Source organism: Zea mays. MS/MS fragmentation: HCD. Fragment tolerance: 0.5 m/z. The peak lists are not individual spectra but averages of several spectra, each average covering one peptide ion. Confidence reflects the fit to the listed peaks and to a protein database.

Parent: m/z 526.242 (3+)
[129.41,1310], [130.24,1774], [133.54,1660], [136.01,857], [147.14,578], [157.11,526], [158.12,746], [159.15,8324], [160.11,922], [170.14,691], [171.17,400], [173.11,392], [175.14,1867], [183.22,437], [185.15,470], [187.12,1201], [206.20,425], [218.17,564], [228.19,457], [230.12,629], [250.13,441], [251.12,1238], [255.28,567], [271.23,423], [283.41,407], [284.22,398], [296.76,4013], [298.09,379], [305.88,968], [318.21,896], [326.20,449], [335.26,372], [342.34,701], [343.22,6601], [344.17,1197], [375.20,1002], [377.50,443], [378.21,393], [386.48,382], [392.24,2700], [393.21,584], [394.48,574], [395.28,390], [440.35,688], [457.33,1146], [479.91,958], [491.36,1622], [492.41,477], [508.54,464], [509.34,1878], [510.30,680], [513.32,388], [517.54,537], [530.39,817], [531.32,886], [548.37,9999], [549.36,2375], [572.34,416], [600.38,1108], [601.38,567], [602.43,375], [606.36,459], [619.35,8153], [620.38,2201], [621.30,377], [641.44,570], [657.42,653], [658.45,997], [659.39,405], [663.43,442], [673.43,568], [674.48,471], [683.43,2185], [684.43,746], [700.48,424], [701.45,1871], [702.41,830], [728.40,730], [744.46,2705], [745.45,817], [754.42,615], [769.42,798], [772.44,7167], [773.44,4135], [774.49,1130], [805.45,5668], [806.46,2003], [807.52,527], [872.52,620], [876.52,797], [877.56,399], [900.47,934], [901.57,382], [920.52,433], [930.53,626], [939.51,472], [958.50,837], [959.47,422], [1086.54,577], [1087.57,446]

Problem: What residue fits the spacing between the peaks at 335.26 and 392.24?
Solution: Gap of 56.98 observed, consistent with residue mass 57.02 for glycine (G).

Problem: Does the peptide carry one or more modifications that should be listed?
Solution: Yes, the peptide has carbamidomethylation on C5 and carbamidomethylation on C13.

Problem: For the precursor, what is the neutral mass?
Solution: The neutral mass is 1575.704 Da, from (m/z − 1.00728) × 3.

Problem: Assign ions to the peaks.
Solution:
| m/z | ion |
|---|---|
| 175.14 | y1 |
| 335.26 | y2 |
| 392.24 | y3 |
| 491.36 | y4 |
| 548.37 | y5 |
| 619.35 | y6 |
| 805.45 | y7 |
| 876.52 | y8 |
| 228.19 | b2 |
| 343.22 | b3 |
| 440.35 | b4 |
| 600.38 | b5 |
| 701.45 | b6 |
| 772.44 | b7 |
| 958.50 | b8 |
| 479.91 | b8²⁺ |
| 1086.54 | b10 |
| 158.12 | y1-NH3 |
| 318.21 | y2-NH3 |
| 375.20 | y3-NH3 |
| 530.39 | y5-H2O |
| 531.32 | y5-NH3 |
| 326.20 | b3-NH3 |
| 683.43 | b6-H2O |
| 754.42 | b7-H2O |
| 159.15 | immonium W |
| 393.21 | y3 isotope |
| 492.41 | y4 isotope |
| 549.36 | y5 isotope |
| 620.38 | y6 isotope |
| 702.41 | b6 isotope |
| 773.44 | b7 isotope |
| 806.46 | y7 isotope |
| 877.56 | y8 isotope |
| 1087.57 | b10 isotope |

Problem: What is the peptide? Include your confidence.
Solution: RADPC(cam)TAWAGVGC(cam)R [high]

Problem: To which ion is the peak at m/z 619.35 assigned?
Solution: You are looking at y6 at m/z 619.35, which corresponds to the last 6 residues (AGVGCR), charge 1+.

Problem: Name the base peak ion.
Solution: Ion: y5. m/z: 548.37. Corresponds to the last 5 residues (GVGCR), charge 1+.

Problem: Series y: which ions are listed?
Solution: y1, y2, y3, y4, y5, y6, y7 and y8.